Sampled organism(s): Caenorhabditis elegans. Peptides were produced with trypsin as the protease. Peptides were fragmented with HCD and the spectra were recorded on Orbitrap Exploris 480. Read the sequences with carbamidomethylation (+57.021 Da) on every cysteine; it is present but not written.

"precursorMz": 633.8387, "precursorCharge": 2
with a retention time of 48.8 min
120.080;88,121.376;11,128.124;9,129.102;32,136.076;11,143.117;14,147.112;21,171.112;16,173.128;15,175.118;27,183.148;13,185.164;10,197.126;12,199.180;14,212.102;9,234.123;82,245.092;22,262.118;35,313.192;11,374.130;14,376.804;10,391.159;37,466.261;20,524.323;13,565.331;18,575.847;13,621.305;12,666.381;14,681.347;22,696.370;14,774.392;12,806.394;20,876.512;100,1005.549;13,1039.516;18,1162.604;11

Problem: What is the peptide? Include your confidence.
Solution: {"NFEPLTVTAFK": "99%"}

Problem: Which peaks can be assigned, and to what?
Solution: imm. F (120.080) | y1-H2O+ (129.102) | y1+ (147.112) | a2+ (234.123) | b2-NH3+ (245.092) | b2+ (262.118) | b3-NH3+ (374.130) | b3+ (391.159) | y4+ (466.261) | y5+ (565.331) | y6+ (666.381) | y8+ (876.512) | y9+ (1005.549)

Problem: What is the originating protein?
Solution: Endocytosis protein RME-8 (rme-8, G5ED36), residues 112 to 122.